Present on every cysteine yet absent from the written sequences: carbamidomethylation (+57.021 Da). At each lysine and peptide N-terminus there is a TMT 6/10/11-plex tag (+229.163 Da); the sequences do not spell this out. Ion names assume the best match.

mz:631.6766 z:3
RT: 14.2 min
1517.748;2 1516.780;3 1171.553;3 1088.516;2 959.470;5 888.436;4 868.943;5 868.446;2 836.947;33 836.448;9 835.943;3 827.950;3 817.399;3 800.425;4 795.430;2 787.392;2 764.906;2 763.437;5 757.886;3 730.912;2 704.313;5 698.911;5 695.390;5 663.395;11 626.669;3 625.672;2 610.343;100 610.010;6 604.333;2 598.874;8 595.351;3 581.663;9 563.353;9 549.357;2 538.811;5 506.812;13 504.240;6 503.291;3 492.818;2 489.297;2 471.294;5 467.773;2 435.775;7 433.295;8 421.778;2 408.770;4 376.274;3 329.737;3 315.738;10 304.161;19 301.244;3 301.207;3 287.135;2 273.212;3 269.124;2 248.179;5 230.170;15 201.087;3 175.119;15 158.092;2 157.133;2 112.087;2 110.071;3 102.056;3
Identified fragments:
mz,ion
175.119,y1+ +R
304.161,y2+ +E
504.240,y4+ +AE
704.313,y6+ +AE
817.399,y7+ +I
888.436,y8+ +A
959.470,y9+ +A
1088.516,y10+ +E
301.207,b1+ +A
329.737,b2++ +K
467.773,b4++ +M(+15.99)E
503.291,b5++ +A
538.811,b6++ +A
595.351,b7++ +I
695.390,b9++ +AE
730.912,b10++ +A
795.430,b11++ +E
158.092,y1-NH3+
287.135,y2-NH3+
1171.553,y11-CH4SO+
273.212,a1+
610.343,p-CH4SO+++
625.672,p-H2O+++
102.056,imm. E
112.087,imm. R-NH3
230.170,intact tag
Match: AKM(+15.99)EAAIAEAEER
Est. probability: 0.99
Explained intensity: 52% | Bond coverage: 11 of 12 | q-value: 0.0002 | Order taken from the database: A8-E9

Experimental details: The sample was obtained from Gallus gallus. Recorded for this sample: strain: specific-pathogen-free chicken; material: bursa of Fabricius; fraction: 5. The proteins underwent trypsin digestion. Fragment spectra were generated by HCD and measured on Q Exactive Plus.